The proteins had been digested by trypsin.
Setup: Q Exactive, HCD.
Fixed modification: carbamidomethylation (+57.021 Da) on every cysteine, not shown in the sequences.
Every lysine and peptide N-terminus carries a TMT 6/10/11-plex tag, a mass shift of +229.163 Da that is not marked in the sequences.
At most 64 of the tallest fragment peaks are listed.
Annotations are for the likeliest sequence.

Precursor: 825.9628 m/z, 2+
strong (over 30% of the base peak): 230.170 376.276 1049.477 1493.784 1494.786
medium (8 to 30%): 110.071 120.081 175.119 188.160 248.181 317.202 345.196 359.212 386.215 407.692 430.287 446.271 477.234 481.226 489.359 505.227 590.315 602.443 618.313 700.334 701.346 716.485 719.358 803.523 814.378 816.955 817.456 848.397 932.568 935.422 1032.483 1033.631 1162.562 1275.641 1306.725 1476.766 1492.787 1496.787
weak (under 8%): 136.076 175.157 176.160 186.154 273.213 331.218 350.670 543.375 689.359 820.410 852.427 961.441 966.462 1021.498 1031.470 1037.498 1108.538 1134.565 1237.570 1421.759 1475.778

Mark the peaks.
230.170 [intact tag], 317.202 [a1], 345.196 [b1], 376.276 [y1], 477.234 [a2], 489.359 [y2], 505.227 [b2], 590.315 [a3], 602.443 [y3], 618.313 [b3], 701.346 [b4-18], 716.485 [y4], 719.358 [b4], 803.523 [y5], 816.955 [precursor-18(2+)], 817.456 [precursor-17(2+)], 820.410 [a5], 848.397 [b5], 932.568 [y6], 935.422 [b6], 1031.470 [b7-18], 1049.477 [b7], 1134.565 [a8], 1162.562 [b8], 1275.641 [b9], 1306.725 [y9]

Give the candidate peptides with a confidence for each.
1) DCLTESNLIK (0.99)

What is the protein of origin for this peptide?
Protein-glutamine gamma-glutamyltransferase 2 (TGM2, P21980), residues 553 to 562.